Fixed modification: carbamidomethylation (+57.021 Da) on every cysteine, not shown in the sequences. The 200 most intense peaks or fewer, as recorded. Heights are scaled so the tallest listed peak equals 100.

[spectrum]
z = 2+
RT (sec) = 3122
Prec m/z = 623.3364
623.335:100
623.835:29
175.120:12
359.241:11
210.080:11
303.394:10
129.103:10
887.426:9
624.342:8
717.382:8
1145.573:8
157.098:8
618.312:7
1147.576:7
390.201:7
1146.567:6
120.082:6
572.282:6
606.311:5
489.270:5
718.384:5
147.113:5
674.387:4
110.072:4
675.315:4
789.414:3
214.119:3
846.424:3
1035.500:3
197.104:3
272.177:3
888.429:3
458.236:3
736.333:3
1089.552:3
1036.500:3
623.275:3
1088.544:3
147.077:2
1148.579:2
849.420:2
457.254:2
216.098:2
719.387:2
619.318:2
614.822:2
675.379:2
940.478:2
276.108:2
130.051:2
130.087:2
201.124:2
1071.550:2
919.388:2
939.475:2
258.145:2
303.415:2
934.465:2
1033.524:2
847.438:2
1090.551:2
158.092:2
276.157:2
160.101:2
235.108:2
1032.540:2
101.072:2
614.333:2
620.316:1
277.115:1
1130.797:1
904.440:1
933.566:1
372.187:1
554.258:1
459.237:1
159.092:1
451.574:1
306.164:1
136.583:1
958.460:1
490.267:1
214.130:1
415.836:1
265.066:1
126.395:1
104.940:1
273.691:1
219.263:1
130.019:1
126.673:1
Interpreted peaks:
- 175.120: y1 +R
- 359.241: y3 +AI
- 674.387: y6 +SID
- 789.414: y7 +D
- 904.440: y8 +D
- 1032.540: y9 +K
- 214.130: b2 +GR
- 457.254: b4 +KD
- 572.282: b5 +D
- 887.426: b8 +SID
- 958.460: b9 +A
- 1071.550: b10 +I
- 158.092: y1-NH3
- 197.104: b2-NH3
- 614.333: prec-H2O++
- 614.822: prec-NH3++
- 623.335: prec++
- 623.835: prec++ M+1
- 624.342: prec++ M+2
- 888.429: b8 M+1
Putative IDs:
#1 GRKDDSIDAIR (prob. 99%)
Elemental formula: C50H88N18O19 | Mass error: +8.8 ppm | Matched intensity: 49% | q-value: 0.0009

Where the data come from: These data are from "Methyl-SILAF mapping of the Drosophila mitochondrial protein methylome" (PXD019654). Taxonomy: Drosophila melanogaster. Enzyme: trypsin. Spectra were acquired by HCD fragmentation.